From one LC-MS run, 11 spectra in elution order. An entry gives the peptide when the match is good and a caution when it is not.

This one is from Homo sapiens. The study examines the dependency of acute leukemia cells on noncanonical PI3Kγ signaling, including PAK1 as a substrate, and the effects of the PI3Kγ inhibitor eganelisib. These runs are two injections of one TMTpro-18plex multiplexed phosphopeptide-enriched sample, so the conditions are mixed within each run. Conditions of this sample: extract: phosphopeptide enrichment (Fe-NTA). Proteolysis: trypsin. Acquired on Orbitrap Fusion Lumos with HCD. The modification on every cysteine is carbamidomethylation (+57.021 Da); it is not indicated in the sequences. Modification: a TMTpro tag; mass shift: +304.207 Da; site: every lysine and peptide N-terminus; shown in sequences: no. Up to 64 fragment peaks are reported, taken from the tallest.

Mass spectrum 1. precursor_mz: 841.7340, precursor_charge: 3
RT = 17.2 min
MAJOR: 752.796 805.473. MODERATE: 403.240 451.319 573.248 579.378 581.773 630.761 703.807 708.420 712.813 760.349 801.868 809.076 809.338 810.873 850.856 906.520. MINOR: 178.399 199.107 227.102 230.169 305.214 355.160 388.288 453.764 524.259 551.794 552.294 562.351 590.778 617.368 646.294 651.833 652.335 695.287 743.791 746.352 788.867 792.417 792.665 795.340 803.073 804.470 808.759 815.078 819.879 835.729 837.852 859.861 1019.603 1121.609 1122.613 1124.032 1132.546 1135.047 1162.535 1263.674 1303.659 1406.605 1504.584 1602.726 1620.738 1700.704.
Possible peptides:
- S(ph)RSSNNDDEDLTPEQK [0.40]
- SRS(ph)SNNDDEDLTPEQK [0.35]
- SRSS(ph)NNDDEDLTPEQK [0.25]
Peak identities (best match): 199.107 int(TP), 227.102 int(PE), 305.214 tag ion, 355.160 int(PEQ), 403.240 y(4)^2, 451.319 y(1), 453.764 y(5)^2, 524.259 b(7)-H3PO4^2, 562.351 y(2)-NH3, 573.248 b(7)^2, 579.378 y(2), 581.773 b(8)-H3PO4^2, 617.368 b(3)-H3PO4, 630.761 b(8)^2, 646.294 b(9)-H3PO4^2, 695.287 b(9)^2, 703.807 b(10)-H3PO4^2, 708.420 y(3), 743.791 b(10)-H2O^2, 752.796 b(10)^2, 760.349 b(11)-H3PO4^2, 805.473 y(4), 809.076 precursor-H3PO4^3, 809.338 b(11)^2, 810.873 b(12)-H3PO4^2, 835.729 precursor-H2O^3, 850.856 b(12)-H2O^2, 859.861 b(12)^2, 906.520 y(5), 1019.603 y(6), 1162.535 b(8)-H3PO4, 1263.674 y(8), 1406.605 b(10)-H3PO4, 1504.584 b(10), 1620.738 b(12)-H3PO4, 1700.704 b(12)-H2O

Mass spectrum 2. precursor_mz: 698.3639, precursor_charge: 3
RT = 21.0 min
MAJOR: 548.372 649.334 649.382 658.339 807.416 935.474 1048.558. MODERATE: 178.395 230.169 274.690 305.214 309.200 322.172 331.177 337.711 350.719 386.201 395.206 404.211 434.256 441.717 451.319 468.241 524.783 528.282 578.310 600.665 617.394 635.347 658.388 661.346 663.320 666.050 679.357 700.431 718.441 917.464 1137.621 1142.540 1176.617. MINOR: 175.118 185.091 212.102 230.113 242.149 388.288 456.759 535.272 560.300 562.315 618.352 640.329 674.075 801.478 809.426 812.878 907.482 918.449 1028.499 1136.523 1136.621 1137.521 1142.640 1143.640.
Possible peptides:
- EGSTQQLQTTS(ph)PK [0.99]
Peak identities: 274.690 y(2)^2, 305.214 tag ion, 309.200 y(3)-H3PO4^2, 434.256 b(1), 451.319 y(1), 548.372 y(2), 560.300 b(3)-H2O, 578.310 b(3), 617.394 y(3)-H3PO4, 661.346 b(4)-H2O, 679.357 b(4), 718.441 y(4)-H3PO4, 807.416 b(5), 907.482 a(6), 917.464 y(5), 918.449 b(6)-NH3, 935.474 b(6), 1028.499 y(6)-NH3, 1048.558 b(7), 1176.617 b(8)

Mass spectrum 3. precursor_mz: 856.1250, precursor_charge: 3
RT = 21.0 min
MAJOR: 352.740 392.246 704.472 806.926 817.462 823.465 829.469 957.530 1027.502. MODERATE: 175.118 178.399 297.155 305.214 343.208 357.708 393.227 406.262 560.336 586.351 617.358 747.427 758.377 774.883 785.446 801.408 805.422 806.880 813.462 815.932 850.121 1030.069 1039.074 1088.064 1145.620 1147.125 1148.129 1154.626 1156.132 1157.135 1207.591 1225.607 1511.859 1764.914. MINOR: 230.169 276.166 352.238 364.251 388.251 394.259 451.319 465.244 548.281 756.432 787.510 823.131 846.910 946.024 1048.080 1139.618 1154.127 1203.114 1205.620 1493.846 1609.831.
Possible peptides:
- SPAGPAATPAQAQAAST(ph)PRK [0.90]
Peak identities: 297.155 int(PAQ), 305.214 tag ion, 352.740 y(3)^2, 364.251 a(1), 392.246 b(1), 394.259 y(4)-H3PO4^2, 451.319 y(1), 465.244 int(PAGPAA), 560.336 b(3), 617.358 b(4), 704.472 y(3), 756.432 y(12)-H3PO4^2, 785.446 b(6), 787.510 y(4)-H3PO4, 805.422 y(12)^2, 823.465 precursor-H3PO4^3, 850.121 precursor-H2O^3, 957.530 b(8), 1039.074 y(19)-H3PO4^2, 1088.064 y(19)^2, 1511.859 y(12)-H3PO4, 1609.831 y(12), 1764.914 b(17)-H3PO4

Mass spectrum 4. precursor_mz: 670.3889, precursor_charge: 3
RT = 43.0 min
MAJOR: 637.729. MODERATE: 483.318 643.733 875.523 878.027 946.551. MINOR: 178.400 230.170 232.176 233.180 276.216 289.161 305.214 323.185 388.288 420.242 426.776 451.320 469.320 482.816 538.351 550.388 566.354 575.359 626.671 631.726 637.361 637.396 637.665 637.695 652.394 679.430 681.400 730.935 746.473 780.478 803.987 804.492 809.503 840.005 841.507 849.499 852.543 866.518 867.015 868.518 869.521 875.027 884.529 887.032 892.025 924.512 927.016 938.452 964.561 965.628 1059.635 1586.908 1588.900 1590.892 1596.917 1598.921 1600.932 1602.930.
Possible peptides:
- DKLPS(ph)TEVK [0.98]
Peak identities: 305.214 tag ion, 420.242 b(1), 426.776 b(2)^2, 451.320 y(1), 483.318 b(3)^2, 550.388 y(2), 566.354 b(5)-H3PO4^2, 637.729 precursor-H3PO4^3, 679.430 y(3), 681.400 b(7)-H3PO4^2, 730.935 b(8)-H3PO4^2, 746.473 y(8)-H3PO4^2, 780.478 y(4), 849.499 y(5)-H3PO4, 852.543 b(2), 946.551 y(6)-H3PO4, 965.628 b(3), 1059.635 y(7)-H3PO4

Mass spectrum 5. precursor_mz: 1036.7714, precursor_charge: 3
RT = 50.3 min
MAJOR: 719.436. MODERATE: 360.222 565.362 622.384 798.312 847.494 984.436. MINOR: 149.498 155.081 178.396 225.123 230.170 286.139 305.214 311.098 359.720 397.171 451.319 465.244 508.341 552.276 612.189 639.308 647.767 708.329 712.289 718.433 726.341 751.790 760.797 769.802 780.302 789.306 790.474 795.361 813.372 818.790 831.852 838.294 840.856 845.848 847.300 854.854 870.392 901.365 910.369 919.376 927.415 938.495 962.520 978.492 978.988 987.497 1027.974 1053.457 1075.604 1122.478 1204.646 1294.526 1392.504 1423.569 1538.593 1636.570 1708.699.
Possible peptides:
- CSSSSGGGS(ph)S(ph)GDEDGLELDGAPGGGK [0.99]
Peak identities: 155.081 int(PG), 286.139 int(DGL), 305.214 tag ion, 360.222 y(5)^2, 451.319 y(1), 465.244 b(1), 508.341 y(2), 552.276 b(2), 565.362 y(3), 622.384 y(4), 639.308 b(3), 708.329 b(4)-H2O, 719.436 y(5), 726.341 b(4), 790.474 y(6), 795.361 b(5)-H2O, 813.372 b(5), 847.494 y(7), 870.392 b(6), 927.415 b(7), 962.520 y(8), 984.436 b(8), 1053.457 b(9)-H3PO4, 1075.604 y(9), 1204.646 y(10), 1392.504 b(12)-H3PO4, 1636.570 b(14)-H3PO4

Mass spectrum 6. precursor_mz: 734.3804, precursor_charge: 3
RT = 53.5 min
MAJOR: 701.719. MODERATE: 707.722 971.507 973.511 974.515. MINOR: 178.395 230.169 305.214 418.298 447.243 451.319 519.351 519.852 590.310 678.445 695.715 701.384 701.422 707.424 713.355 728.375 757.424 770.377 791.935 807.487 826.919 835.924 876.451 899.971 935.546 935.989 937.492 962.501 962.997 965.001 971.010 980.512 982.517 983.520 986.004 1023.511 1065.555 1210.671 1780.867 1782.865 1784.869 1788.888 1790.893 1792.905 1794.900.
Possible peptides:
- SES(ph)FRFQQENLK [0.85]
- S(ph)ESFRFQQENLK [0.15]
Peak identities (best match): 305.214 tag ion, 447.243 b(5)-H3PO4^2, 451.319 y(1), 590.310 b(3)-H3PO4, 678.445 y(3), 701.719 precursor-H3PO4^3, 713.355 b(9)-H3PO4^2, 728.375 precursor-H2O^3, 757.424 y(9)^2, 770.377 b(10)-H3PO4^2, 791.935 y(10)-H3PO4^2, 807.487 y(4), 826.919 b(11)-H3PO4^2, 935.546 y(5), 1210.671 y(7)

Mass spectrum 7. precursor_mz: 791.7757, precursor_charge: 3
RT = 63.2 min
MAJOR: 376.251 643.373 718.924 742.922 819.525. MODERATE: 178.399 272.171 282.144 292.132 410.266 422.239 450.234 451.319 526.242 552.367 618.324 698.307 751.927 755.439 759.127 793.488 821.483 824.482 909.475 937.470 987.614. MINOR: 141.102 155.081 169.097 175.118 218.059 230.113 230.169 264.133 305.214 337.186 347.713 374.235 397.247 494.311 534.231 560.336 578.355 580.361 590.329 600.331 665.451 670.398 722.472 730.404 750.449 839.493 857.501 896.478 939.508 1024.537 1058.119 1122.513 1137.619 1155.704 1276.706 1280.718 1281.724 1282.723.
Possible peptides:
- APST(ph)PVPPSPAPAPGLTK [0.98]
Peak identities: 141.102 int(PA-CO), 155.081 int(PG), 169.097 int(PA), 264.133 int(PPS-H2O), 282.144 int(PPS), 305.214 tag ion, 337.186 int(PAPA), 376.251 b(1), 410.266 y(5)^2, 450.234 int(PPSPA), 451.319 y(1), 494.311 y(7)^2, 552.367 y(2), 560.336 b(3), 578.355 y(9)^2, 643.373 b(4)-H3PO4, 665.451 y(3), 670.398 y(11)^2, 718.924 y(12)^2, 722.472 y(4), 819.525 y(5), 839.493 b(6)-H3PO4, 909.475 a(6), 937.470 b(6), 987.614 y(7), 1155.704 y(9)

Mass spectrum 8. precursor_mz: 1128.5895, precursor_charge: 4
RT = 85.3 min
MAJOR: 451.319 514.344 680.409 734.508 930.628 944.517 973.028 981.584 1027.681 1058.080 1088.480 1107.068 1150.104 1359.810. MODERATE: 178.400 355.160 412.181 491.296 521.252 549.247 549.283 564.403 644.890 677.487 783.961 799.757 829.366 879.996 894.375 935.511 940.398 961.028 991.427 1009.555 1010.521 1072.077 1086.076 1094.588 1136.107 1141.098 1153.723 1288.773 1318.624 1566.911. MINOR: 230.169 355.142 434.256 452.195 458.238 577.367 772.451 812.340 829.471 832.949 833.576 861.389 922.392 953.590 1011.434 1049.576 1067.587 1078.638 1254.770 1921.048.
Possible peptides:
- EDKPPLAPSGGTEGPEQPPPPCPSQTGS(ph)PPVGLIK [0.98]
Peak identities: 355.142 int(PPC), 355.160 int(PEQ), 412.181 int(GPEQ), 434.256 b(1), 451.319 y(1), 452.195 int(PPPC), 491.296 b(3)^2, 514.344 y(7)^2, 549.247 int(PPPPC), 549.283 b(2), 564.403 y(2), 577.367 y(9)-H3PO4^2, 644.890 b(6)^2, 677.487 y(3), 680.409 b(7)^2, 734.508 y(4), 772.451 b(9)^2, 783.961 y(13)-H3PO4^2, 829.471 b(11)^2, 832.949 y(13)^2, 833.576 y(5), 879.996 b(12)^2, 930.628 y(6), 935.511 b(13)-H2O^2, 944.517 b(13)^2, 953.590 a(3), 961.028 y(16)-H3PO4^2, 973.028 b(14)^2, 981.584 b(3), 1009.555 y(17)-H3PO4^2, 1027.681 y(7), 1058.080 y(18)-H3PO4^2, 1078.638 b(4), 1086.076 b(16)^2, 1107.068 y(18)^2, 1141.098 b(17)-H2O^2, 1150.104 b(17)^2, 1153.723 y(9)-H3PO4, 1254.770 y(10)-H3PO4, 1288.773 b(6), 1359.810 b(7), 1566.911 y(13)-H3PO4, 1921.048 y(16)-H3PO4

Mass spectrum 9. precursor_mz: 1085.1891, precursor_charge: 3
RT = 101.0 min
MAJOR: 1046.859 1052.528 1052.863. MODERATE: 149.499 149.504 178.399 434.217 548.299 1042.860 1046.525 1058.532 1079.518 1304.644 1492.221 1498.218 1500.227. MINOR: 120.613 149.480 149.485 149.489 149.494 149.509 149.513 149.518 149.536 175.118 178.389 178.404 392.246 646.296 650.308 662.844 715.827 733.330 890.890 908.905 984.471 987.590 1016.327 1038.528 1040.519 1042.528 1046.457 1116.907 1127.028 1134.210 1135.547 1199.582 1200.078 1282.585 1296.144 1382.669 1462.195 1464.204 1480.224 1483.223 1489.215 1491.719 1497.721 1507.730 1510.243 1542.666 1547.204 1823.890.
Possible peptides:
- SSS(ph)PLQLNLLQEEMPRPSESPDQMR [0.95]
Peak identities: 175.118 y(1), 392.246 b(1), 434.217 y(3), 548.299 b(3)-H3PO4, 646.296 y(5), 650.308 y(11)^2, 715.827 y(12)^2, 733.330 y(6), 908.905 y(15)^2, 984.471 b(6), 1046.457 y(9), 1052.528 precursor-H3PO4^3, 1052.863 precursor-H3PO4^3 13C, 1079.518 precursor-NH3^3, 1127.028 y(19)-NH3^2, 1135.547 y(19)^2, 1199.582 y(20)^2, 1200.078 y(20)^2 13C, 1282.585 y(11)-NH3, 1304.644 b(20)^2, 1382.669 y(24)-H3PO4^2, 1542.666 y(13)-NH3, 1823.890 b(13)

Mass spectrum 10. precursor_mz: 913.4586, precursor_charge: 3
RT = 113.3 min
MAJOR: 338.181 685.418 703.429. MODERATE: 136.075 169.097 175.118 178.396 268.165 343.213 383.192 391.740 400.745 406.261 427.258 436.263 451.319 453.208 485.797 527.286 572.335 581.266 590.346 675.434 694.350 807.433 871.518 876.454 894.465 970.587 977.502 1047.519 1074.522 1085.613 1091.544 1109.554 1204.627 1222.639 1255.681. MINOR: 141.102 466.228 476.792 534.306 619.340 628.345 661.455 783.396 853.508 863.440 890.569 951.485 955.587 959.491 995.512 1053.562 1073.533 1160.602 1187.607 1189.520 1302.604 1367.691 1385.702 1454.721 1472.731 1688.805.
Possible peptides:
- TPSLPAVDTS(ph)YINTSLIQDYR [0.45]
- TPSLPAVDT(ph)SYINTSLIQDYR [0.45]
- TPSLPAVDTSYINTS(ph)LIQDYR [0.05]
Peak identities (best match): 136.075 imm. Y, 141.102 int(PA-CO), 169.097 int(PA), 175.118 y(1), 268.165 int(PAV), 338.181 y(2), 383.192 int(PAVD), 406.261 b(1), 453.208 y(3), 572.335 b(3)-H2O, 581.266 y(4), 590.346 b(3), 675.434 a(4), 685.418 b(4)-H2O, 694.350 y(5), 703.429 b(4), 807.433 y(6), 853.508 b(6)-H2O, 871.518 b(6), 876.454 y(7)-H2O, 894.465 y(7), 970.587 b(7), 977.502 y(8)-H2O, 995.512 y(8), 1085.613 b(8), 1091.544 y(9)-H2O, 1109.554 y(9), 1204.627 y(10)-H2O, 1222.639 y(10), 1255.681 b(10)-H3PO4, 1367.691 y(11)-H2O, 1385.702 y(11), 1454.721 y(12)-H3PO4

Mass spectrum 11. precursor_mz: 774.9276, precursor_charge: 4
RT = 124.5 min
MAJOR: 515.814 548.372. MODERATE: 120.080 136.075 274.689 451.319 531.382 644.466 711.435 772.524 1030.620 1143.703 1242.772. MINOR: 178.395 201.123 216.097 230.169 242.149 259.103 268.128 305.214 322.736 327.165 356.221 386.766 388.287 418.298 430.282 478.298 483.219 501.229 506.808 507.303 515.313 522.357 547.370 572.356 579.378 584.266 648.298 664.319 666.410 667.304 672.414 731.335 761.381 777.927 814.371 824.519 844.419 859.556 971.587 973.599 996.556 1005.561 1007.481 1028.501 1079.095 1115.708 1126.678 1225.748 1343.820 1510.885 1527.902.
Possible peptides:
- LIIQSNGLVTTT(ph)PTSSQFLYPK [0.50]
- LIIQSNGLVTTTPTS(ph)SQFLYPK [0.20]
- LIIQSNGLVTTTPTSS(ph)QFLYPK [0.15]
- LIIQSNGLVTTTPT(ph)SSQFLYPK [0.10]
Peak identities (best match): 120.080 imm. F, 136.075 imm. Y, 201.123 int(VT), 216.097 int(QS), 242.149 int(IQ), 259.103 int(SNG), 274.689 y(2)^2, 305.214 tag ion, 356.221 y(3)^2, 418.298 b(1), 451.319 y(1), 501.229 int(PTSSQ), 531.382 b(2), 548.372 y(2), 644.466 b(3), 648.298 int(PTSSQF), 711.435 y(3), 772.524 b(4), 777.927 y(11)-H3PO4^2, 824.519 y(4), 859.556 b(5), 971.587 y(5), 973.599 b(6), 1030.620 b(7), 1115.708 a(8), 1126.678 b(8)-NH3, 1143.703 b(8), 1225.748 b(9)-NH3, 1242.772 b(9), 1343.820 b(10), 1527.902 b(12)-H3PO4